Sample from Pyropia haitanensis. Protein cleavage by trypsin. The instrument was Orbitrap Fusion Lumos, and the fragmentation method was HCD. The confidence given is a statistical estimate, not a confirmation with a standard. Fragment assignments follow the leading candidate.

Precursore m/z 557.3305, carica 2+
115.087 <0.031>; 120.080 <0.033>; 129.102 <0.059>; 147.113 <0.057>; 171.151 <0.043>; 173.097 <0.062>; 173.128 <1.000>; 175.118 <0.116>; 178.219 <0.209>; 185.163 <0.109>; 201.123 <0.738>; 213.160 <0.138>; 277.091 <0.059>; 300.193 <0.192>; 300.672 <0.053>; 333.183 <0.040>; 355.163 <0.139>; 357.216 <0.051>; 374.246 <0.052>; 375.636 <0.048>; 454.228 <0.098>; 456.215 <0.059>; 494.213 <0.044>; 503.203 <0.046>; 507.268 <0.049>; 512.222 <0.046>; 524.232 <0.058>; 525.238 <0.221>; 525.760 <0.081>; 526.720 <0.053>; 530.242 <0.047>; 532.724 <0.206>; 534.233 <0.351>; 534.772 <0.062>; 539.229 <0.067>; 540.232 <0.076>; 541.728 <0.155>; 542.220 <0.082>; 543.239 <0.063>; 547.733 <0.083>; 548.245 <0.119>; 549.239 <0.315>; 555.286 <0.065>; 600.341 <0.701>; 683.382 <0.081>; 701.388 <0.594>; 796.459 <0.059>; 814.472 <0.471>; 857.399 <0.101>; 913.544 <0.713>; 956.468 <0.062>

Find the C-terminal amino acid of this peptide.
Lysine [K].

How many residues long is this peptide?
It contains 10 residues.

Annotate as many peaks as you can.
147.113 = y1 +K | 374.246 = y3 +QV | 600.341 = y5 +PE | 300.672 = y5++ | 701.388 = y6 +T | 814.472 = y7 +L | 913.544 = y8 +V | 201.123 = b2 +TV | 300.193 = b3 +V | 129.102 = y1-H2O | 357.216 = y3-NH3 | 683.382 = y6-H2O | 796.459 = y7-H2O | 173.128 = a2 | 213.160 = int VL | 355.163 = int PEQ | 456.215 = int TPEQ

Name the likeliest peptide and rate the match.
TVVLTPEQVK 99%

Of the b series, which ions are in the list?
b2 and b3.

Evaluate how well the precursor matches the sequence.
The theoretical value, m/z 557.3293, yields a relative error of +2.1 ppm.

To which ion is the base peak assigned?
Ion a2 is the peak at m/z 173.128: the first 2 residues (TV), charge 1+, minus CO.